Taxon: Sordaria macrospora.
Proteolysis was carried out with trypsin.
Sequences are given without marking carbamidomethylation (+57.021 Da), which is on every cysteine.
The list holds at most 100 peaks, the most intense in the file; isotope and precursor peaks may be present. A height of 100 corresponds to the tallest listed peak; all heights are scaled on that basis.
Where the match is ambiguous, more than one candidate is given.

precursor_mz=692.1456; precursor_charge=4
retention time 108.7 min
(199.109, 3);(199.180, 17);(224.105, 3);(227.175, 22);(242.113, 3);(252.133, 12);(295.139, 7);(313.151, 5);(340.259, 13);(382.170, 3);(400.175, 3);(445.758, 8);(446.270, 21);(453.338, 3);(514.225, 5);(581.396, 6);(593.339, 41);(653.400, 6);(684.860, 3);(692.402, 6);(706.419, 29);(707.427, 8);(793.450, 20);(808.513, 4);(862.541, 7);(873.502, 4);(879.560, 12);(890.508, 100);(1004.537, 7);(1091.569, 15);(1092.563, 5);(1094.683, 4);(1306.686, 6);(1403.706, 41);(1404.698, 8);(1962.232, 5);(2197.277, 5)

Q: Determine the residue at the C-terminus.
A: The residue is arginine (R).

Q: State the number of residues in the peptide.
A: 27 residues.

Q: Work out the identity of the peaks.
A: 890.508 y8, 593.339 y5, 1403.706 y14, 706.419 y6, 227.175 b2, 446.270 y4, 793.450 y7, 199.180 a2, 1091.569 y10, 340.259 b3, 879.560 b8, 707.427 y6 isotope, 1404.698 y14 isotope, 445.758 y8++, 1004.537 y9, 862.541 b8-NH3, 1306.686 y13, 581.396 b5, 514.225 internal PGSASN, 808.513 b7, 453.338 b4, 242.113 internal PGS

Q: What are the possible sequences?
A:
* LLLLQLNALTPTAPGSASNPSLFSLAR - confident

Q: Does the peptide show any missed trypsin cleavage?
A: Missed cleavages: none.

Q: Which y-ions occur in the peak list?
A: y4, y5, y6, y7, y8, y9, y10, y13 and y14.

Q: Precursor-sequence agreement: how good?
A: Compared with the calculated m/z (692.1445), the error amounts to +1.7 ppm.